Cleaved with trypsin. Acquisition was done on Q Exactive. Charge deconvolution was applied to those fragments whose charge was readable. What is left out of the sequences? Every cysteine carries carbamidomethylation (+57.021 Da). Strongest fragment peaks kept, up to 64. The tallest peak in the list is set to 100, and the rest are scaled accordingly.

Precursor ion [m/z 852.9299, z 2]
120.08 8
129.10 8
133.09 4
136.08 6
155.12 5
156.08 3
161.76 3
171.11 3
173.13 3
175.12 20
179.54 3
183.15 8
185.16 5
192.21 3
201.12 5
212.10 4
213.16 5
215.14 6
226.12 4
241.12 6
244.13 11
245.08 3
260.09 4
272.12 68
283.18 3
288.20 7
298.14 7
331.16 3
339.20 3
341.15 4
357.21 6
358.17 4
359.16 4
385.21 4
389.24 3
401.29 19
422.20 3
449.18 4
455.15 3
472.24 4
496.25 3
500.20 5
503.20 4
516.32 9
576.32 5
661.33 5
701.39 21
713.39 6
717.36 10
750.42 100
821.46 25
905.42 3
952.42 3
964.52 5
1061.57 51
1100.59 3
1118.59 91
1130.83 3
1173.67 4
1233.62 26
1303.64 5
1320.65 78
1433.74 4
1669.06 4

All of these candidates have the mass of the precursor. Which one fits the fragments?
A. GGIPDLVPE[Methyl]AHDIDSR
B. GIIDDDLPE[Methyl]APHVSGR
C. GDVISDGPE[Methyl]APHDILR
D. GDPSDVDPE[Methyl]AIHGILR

C

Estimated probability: 90%
Identified fragments:
* 173.13 = internal IS-CO
* 175.12 = y(1)
* 185.16 = internal VI-CO
* 201.12 = internal IS
* 213.16 = internal VI
* 241.12 = internal PE[Methyl]
* 244.13 = a(3)
* 260.09 = internal SDG
* 272.12 = b(3)
* 288.20 = y(2)
* 298.14 = internal GPE[Methyl]
* 357.21 = a(4)
* 385.21 = b(4)
* 401.29 = y(3)
* 472.24 = b(5)
* 516.32 = y(4)
* 576.32 = internal PHDIL
* 750.42 = y(6)
* 821.46 = y(7)
* 964.52 = y(8)
* 1061.57 = y(9)
* 1100.59 = y(10)-H2O
* 1118.59 = y(10)
* 1233.62 = y(11)
* 1320.65 = y(12)
* 1433.74 = y(13)